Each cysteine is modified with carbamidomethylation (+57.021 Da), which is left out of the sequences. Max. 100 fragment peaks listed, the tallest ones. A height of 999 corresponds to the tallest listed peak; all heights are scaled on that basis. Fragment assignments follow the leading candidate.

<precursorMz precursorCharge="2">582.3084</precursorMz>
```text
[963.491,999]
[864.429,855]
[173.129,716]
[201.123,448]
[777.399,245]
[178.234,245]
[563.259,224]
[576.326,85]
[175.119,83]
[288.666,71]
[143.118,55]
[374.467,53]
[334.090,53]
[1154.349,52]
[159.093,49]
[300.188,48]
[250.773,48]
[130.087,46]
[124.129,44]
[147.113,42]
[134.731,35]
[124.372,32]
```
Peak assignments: 963.49 is y8, 864.43 is y7, 173.13 is a2, 201.12 is b2, 777.40 is y6, 563.26 is y4, 175.12 is y1, 300.19 is b3
Proposed sequence: TVVSTLVCER
Assignment confidence: 0.98
Share of listed intensity explained: 80%
Bonds covered: 5 of 9
Protein match: Oxysterol-binding protein (LOC113493943, A0A7E5VHI8)
Position in protein: 1624-1633
Observed mass: 1162.602 Da

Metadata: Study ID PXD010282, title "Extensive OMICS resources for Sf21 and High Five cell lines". The study's record names Spodoptera frugiperda and Trichoplusia ni. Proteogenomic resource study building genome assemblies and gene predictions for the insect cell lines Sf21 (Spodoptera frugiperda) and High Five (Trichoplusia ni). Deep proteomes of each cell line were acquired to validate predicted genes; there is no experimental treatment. Experimental condition: strain: High Five; material: cells; extract: tryptic peptides, high pH reversed-phase prefractionated; method: MaxQuant Andromeda peak list, HCD FTMS. enzyme=trypsin. Processing: isotope clusters collapsed and converted to charge 1; other peaks left as measured.